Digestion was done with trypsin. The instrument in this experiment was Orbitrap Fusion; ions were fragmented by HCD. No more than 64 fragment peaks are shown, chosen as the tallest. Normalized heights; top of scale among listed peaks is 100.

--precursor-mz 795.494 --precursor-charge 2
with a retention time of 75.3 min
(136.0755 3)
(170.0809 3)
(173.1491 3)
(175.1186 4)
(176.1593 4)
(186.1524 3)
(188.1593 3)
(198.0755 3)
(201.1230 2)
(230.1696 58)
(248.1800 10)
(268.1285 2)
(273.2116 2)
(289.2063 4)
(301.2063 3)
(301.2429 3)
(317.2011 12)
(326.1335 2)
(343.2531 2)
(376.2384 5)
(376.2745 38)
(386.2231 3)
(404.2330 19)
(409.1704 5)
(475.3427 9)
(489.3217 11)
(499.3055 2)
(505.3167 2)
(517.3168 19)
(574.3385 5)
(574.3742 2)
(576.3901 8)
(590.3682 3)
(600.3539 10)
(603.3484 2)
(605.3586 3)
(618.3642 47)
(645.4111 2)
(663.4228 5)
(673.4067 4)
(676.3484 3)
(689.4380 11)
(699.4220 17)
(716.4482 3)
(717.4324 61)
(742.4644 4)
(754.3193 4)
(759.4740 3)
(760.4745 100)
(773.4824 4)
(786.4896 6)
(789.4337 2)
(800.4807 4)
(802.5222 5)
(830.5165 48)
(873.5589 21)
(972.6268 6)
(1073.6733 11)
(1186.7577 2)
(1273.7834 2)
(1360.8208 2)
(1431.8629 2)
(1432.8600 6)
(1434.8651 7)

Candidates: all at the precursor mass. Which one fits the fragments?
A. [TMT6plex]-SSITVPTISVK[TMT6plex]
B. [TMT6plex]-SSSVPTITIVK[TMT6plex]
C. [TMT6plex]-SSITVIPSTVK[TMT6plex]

C, sequence [TMT6plex]-SSITVIPSTVK[TMT6plex]. Number of matched b and y ions: 12 for A, 6 for B and 16 for C.

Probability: 0.99
Fragment ions: 201.1230: int(SI), 230.1696: tag ion, 289.2063: a1, 317.2011: b1, 376.2384: a2, 376.2745: y1, 386.2231: b2-H2O, 404.2330: b2, 475.3427: y2, 489.3217: a3, 499.3055: b3-H2O, 517.3168: b3, 576.3901: y3, 590.3682: a4, 600.3539: b4-H2O, 618.3642: b4, 645.4111: y4-H2O, 663.4228: y4, 689.4380: a5, 699.4220: b5-H2O, 717.4324: b5, 742.4644: y5-H2O, 760.4745: y5, 786.4896: p-H2O^2+, 802.5222: a6, 830.5165: b6, 873.5589: y6, 972.6268: y7, 1073.6733: y8, 1186.7577: y9, 1273.7834: y10